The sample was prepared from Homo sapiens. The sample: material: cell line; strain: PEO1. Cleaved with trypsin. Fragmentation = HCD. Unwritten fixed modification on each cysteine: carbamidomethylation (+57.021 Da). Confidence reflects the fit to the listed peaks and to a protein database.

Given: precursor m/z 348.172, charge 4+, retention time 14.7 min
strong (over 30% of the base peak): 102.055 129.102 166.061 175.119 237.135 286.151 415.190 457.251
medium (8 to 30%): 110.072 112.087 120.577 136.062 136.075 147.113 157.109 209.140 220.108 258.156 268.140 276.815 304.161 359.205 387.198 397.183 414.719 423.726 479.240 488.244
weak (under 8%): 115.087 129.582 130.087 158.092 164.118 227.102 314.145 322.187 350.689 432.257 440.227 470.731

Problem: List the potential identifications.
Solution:
- REEEEREKER - 0.99

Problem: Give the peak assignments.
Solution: imm. E (102.055) | imm. R-17 (112.087) | y1-18 (157.109) | y1-17 (158.092) | y1 (175.119) | a2 (258.156) | b2-18 (268.140) | b2 (286.151) | y2 (304.161) | y5-17^2 (350.689) | y5^2 (359.205) | a3 (387.198) | b3-18 (397.183) | y6-18^2 (414.719) | b3 (415.190) | y6^2 (423.726) | y3 (432.257) | y7-18^2 (479.240) | y7^2 (488.244)

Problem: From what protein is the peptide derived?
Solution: Luc7-like protein 3 (LUC7L3, O95232), residues 274 to 283.

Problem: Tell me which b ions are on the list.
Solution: b2 and b3.

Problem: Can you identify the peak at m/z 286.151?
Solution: The identity of the m/z 286.151 peak is b2: the first 2 residues (RE), charge 1+.